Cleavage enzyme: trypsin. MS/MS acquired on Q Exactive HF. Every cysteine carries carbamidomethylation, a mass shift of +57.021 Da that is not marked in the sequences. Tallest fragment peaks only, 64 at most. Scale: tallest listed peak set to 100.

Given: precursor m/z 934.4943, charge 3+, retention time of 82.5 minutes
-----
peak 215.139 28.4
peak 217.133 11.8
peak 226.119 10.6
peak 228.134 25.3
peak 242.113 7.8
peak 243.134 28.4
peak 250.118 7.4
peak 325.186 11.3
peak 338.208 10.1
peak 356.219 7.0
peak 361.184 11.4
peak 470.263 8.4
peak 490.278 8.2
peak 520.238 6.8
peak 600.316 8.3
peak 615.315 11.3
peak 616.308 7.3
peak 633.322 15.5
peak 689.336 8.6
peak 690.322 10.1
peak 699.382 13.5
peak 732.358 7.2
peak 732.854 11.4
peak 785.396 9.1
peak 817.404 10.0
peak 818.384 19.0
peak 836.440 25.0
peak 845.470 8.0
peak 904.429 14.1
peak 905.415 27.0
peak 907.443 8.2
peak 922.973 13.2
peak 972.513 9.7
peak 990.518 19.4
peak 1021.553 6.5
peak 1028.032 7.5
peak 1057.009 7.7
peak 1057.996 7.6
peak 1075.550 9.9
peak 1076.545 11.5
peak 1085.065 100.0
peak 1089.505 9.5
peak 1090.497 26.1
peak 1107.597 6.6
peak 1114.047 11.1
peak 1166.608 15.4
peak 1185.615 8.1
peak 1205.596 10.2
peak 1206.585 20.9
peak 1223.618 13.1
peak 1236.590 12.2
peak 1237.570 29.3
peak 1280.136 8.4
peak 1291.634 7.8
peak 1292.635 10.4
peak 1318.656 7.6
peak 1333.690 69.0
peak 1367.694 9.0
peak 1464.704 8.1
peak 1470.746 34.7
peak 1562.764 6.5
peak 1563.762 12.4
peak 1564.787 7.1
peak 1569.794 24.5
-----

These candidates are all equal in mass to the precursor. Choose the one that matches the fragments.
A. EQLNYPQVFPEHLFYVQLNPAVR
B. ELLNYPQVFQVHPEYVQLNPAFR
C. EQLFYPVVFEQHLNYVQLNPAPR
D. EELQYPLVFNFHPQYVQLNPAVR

B, ELLNYPQVFQVHPEYVQLNPAFR. The matched b and y ions number 0 for A, 15 for B, 0 for C and 2 for D.

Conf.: fairly confident, 90%
Peak assignments:
490.278 → y4
845.470 → y7
1107.597 → y9
1333.690 → y11
1470.746 → y12
1569.794 → y13
922.973 → y15²⁺
972.513 → y16²⁺
1085.065 → y18²⁺
1166.608 → y19²⁺
1223.618 → y20²⁺
243.134 → b2
356.219 → b3
470.263 → b4
633.322 → b5
1028.032 → y17-NH3²⁺
1076.545 → y18-NH3²⁺
338.208 → b3-H2O
615.315 → b5-H2O
616.308 → b5-NH3
215.139 → a2
226.119 → int PQ
228.134 → int LN
325.186 → int PQV
520.238 → int EYVQ
600.316 → int PQVFQ
699.382 → int PQVFQV
Looks chimeric with: SGPFGQIFRPDNFVFGQSGAGNNWAK (3+), giving b3 242.113, y6 689.336, y9 904.429, b9 990.518, y11 1089.505